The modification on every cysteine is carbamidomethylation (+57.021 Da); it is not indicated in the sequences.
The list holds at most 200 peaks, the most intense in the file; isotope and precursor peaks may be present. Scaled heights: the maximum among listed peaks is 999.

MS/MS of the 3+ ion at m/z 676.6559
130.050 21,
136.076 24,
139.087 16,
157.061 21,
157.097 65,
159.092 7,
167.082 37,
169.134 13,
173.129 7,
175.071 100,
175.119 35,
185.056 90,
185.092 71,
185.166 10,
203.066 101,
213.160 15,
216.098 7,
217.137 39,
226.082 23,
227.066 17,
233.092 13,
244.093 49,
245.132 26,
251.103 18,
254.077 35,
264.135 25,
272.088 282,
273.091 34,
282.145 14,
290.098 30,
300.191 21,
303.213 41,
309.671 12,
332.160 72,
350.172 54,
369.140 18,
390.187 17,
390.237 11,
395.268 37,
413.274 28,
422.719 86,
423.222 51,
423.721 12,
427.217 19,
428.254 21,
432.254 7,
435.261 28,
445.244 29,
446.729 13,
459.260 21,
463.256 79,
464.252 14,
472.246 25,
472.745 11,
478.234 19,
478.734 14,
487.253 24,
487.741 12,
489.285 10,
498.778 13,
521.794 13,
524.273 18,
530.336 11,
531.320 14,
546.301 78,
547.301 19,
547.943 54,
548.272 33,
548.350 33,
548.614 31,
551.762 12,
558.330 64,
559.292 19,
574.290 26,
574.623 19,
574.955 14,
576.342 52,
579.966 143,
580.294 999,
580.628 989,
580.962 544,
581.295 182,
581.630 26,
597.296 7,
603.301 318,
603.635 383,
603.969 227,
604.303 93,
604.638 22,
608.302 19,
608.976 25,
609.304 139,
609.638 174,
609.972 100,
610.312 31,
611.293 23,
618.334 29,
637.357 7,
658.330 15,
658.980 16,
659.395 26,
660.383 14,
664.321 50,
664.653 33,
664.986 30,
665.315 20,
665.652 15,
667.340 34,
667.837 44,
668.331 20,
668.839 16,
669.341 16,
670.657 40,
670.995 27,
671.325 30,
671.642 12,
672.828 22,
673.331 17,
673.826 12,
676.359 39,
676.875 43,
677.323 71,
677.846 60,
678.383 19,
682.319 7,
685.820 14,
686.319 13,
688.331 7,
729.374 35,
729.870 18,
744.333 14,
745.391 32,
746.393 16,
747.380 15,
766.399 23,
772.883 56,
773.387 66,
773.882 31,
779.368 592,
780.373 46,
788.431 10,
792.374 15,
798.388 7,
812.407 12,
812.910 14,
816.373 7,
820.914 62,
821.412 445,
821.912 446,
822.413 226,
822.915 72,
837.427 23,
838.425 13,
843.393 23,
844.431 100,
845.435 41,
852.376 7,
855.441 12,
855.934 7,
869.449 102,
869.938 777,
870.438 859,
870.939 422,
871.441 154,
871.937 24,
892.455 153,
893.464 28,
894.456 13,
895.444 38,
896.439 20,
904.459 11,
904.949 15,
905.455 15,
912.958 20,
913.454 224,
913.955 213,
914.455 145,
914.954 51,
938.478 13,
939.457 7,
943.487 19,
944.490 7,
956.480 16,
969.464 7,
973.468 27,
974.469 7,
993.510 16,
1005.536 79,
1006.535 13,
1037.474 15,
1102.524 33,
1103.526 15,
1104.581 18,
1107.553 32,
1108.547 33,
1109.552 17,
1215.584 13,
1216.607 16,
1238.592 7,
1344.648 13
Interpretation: DSSPPSLQ[Deamidated]IEEPEWEKR, confident, 99%
Calculated monoisotopic mass: 2026.9484 Da
Explained intensity: 64%
Cleavages seen: 15 of 16
Protein: Protein FAM234B (FAM234B, A2RU67)
Residues: 352-368
Species: Homo sapiens
Precursor neutral mass: 2026.946 Da
Residues the ladder does not order: D1-S2
Fragment ions: 175.119 = y1, 303.213 = y2, 432.254 = y3, 618.334 = y4, 309.671 = y4 2+, 747.380 = y5, 844.431 = y6, 422.719 = y6 2+, 973.468 = y7, 1102.524 = y8, 551.762 = y8 2+, 1215.584 = y9, 608.302 = y9 2+, 1344.648 = y10, 672.828 = y10 2+, 729.374 = y11 2+, 772.883 = y12 2+, 821.412 = y13 2+, 869.938 = y14 2+, 580.294 = y14 3+, 913.454 = y15 2+, 609.304 = y15 3+, 203.066 = b2, 290.098 = b3, 478.234 = y7-H2O 2+, 664.321 = y10-NH3 2+, 812.407 = y13-H2O 2+, 904.459 = y15-H2O 2+, 904.949 = y15-NH3 2+, 185.056 = b2-H2O, 272.088 = b3-H2O, 369.140 = b4-H2O, 1037.474 = b10-H2O, 175.071 = a2, 670.657 = precursor-H2O 3+, 264.135 = int. SPP-H2O, 282.145 = int. SPP, 427.217 = int. PSLQ[Deamidated], 524.273 = int. PPSLQ[Deamidated], 637.357 = int. PPSLQ[Deamidated]I, 669.341 = int. PSLQ[Deamidated]IE, 159.092 = Imm-W, 273.091 = b3-H2O iso1, 423.222 = y6 2+ iso1, 423.721 = y6 2+ iso2, 478.734 = y7-H2O 2+ iso1, 580.628 = y14 3+ iso1, 580.962 = y14 3+ iso2, 581.295 = y14 3+ iso3, 609.638 = y15 3+ iso1, 609.972 = y15 3+ iso2, 610.312 = y15 3+ iso3, 670.995 = precursor-H2O 3+ iso1, 671.325 = precursor-H2O 3+ iso2, 673.331 = y10 2+ iso1, 729.870 = y11 2+ iso1, 773.387 = y12 2+ iso1, 812.910 = y13-H2O 2+ iso1, 821.912 = y13 2+ iso1, 822.413 = y13 2+ iso2, 822.915 = y13 2+ iso3, 845.435 = y6 iso1, 870.438 = y14 2+ iso1, 870.939 = y14 2+ iso2, 871.441 = y14 2+ iso3, 905.455 = y15-NH3 2+ iso1, 913.955 = y15 2+ iso1, 914.455 = y15 2+ iso2, 914.954 = y15 2+ iso3, 974.469 = y7 iso1, 1103.526 = y8 iso1

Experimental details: Source species: Homo sapiens. Digested with trypsin. Fragmentation = HCD.